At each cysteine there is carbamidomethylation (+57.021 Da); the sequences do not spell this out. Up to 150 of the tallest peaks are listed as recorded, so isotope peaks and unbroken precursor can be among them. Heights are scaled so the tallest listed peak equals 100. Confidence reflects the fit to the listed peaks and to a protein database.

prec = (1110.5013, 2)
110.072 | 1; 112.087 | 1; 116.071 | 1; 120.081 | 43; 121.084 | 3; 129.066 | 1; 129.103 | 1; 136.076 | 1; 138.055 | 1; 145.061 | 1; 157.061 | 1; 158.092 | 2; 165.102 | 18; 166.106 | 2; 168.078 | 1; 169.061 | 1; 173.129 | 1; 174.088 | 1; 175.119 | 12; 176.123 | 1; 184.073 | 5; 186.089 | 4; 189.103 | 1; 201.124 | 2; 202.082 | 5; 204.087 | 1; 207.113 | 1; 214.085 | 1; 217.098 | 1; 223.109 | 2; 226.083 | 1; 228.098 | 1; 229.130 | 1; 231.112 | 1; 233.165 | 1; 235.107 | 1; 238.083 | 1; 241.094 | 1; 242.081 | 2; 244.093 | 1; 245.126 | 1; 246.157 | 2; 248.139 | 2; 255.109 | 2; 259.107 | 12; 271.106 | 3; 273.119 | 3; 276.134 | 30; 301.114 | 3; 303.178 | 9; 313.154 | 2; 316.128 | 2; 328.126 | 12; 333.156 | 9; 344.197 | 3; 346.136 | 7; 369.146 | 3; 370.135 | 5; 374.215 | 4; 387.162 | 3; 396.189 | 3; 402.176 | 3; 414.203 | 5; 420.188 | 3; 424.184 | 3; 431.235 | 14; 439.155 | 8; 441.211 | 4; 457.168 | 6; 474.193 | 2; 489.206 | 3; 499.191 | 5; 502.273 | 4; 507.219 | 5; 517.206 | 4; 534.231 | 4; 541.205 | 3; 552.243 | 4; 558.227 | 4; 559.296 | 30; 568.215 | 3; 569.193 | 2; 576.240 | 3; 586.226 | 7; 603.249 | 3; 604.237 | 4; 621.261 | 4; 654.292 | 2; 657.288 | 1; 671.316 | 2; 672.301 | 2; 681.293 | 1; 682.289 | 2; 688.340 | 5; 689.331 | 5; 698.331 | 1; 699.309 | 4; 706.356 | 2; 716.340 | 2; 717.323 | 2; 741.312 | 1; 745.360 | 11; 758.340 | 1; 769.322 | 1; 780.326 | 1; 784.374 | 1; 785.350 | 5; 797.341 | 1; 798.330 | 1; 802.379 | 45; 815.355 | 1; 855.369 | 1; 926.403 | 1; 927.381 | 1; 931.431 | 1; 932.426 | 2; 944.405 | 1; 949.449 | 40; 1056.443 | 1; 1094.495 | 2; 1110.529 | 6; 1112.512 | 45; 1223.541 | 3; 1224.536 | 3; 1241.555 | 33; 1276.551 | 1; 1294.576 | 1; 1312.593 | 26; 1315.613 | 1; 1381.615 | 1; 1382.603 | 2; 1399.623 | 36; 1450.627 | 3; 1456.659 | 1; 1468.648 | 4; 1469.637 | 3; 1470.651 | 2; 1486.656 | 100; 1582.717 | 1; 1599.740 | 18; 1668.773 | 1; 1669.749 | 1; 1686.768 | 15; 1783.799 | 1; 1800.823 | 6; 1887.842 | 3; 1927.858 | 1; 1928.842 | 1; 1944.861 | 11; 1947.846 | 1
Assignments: 175.119 = y1, 246.157 = y2, 303.178 = y3, 374.215 = y4, 431.235 = y5, 502.273 = y6, 559.296 = y7, 688.340 = y8, 745.360 = y9, 802.379 = y10, 949.449 = y11, 1112.512 = y12, 1241.555 = y13, 1312.593 = y14, 1399.623 = y15, 1486.656 = y16, 1599.740 = y17, 1686.768 = y18, 1800.823 = y19, 1887.842 = y20, 1944.861 = y21, 276.134 = b2, 333.156 = b3, 420.188 = b4, 534.231 = b5, 621.261 = b6, 158.092 = y1-NH3, 229.130 = y2-NH3, 671.316 = y8-NH3, 784.374 = y10-H2O, 785.350 = y10-NH3, 931.431 = y11-H2O, 932.426 = y11-NH3, 1094.495 = y12-H2O, 1223.541 = y13-H2O, 1294.576 = y14-H2O, 1381.615 = y15-H2O, 1382.603 = y15-NH3, 1468.648 = y16-H2O, 1582.717 = y17-NH3, 1668.773 = y18-H2O, 1669.749 = y18-NH3, 1783.799 = y19-NH3, 1927.858 = y21-NH3, 259.107 = b2-NH3, 316.128 = b3-NH3, 402.176 = b4-H2O, 517.206 = b5-NH3, 603.249 = b6-H2O, 604.237 = b6-NH3, 716.340 = b7-H2O, 717.323 = b7-NH3, 248.139 = a2, 129.066 = int. GA, 145.061 = int. GS, 173.129 = int. SI-CO, 174.088 = int. SN-CO, 184.073 = int. SN-H2O, 186.089 = int. QG, 201.124 = int. SI, 202.082 = int. SN, 226.083 = int. GGE-H2O, 244.093 = int. GGE, 255.109 = int. QGS-H2O, 273.119 = int. QGS, 301.114 = int. GGEG, 346.136 = int. GSNS, 387.162 = int. QGSN, 112.087 = Imm-R-NH3, 120.081 = Imm-F, 136.076 = Imm-Y, 121.084 = Imm-F isotope, 176.123 = y1 isotope, 1224.536 = y13-H2O isotope
Best match: FQGSNSISSAEYFGGEGAGAGAR
ID confidence: 0.99
Runners-up: none found
Theoretical neutral mass: 2218.9879 Da | Precursor mass error: +0.0 ppm | Intensity explained: 79% | Bond coverage: 21 of 22 | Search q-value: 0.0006 | Observed mass: 2218.988 Da

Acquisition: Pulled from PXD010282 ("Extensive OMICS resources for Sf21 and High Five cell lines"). Species listed for the study: Spodoptera frugiperda and Trichoplusia ni. Sample conditions: strain: Sf21; material: cells; extract: tryptic peptides, high pH reversed-phase prefractionated; method: MaxQuant Andromeda peak list, HCD FTMS. Digestion of the proteins employed trypsin. Multiply charged fragments may be listed at their singly charged m/z, since the data were charge-deconvoluted.